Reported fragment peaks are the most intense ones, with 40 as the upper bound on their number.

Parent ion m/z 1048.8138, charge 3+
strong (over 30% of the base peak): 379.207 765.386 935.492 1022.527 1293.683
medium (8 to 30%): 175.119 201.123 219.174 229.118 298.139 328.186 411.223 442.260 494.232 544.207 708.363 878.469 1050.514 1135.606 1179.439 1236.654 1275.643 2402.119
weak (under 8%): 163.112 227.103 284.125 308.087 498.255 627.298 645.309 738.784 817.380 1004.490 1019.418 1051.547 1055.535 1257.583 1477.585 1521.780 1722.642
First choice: EVVTSEDGSDC(+57.02)PEAM(+15.99)DLGTLSGIGTLDGFR
Conf.: 75%
Alternatives: EVVTSEDGSDC(+57.02)P(+15.99)EAMDLGTLSGIGTLDGFR (15%)
Localization is not certain.
Explained peaks (first sequence):
175.119: y1
201.123: a2
227.103: int(PE)
229.118: b2
298.139: int(PEA)
328.186: b3
379.207: y3
411.223: b4-18
494.232: y4
498.255: b5-18
627.298: b6-18
645.309: b6
708.363: y6
765.386: y7
878.469: y8
935.492: y9
1019.418: b10
1022.527: y10
1135.606: y11
1179.439: b11
1236.654: y12
1293.683: y13
1521.780: y15

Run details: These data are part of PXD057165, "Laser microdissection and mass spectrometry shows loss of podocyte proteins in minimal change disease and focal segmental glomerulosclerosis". In terms of species, the sample is from Homo sapiens. Recorded for this sample: material: kidney glomeruli (laser-microdissected, FFPE biopsy); clinical group: primary focal segmental glomerulosclerosis. Digestion: trypsin. The mass spectrometer was Q Exactive.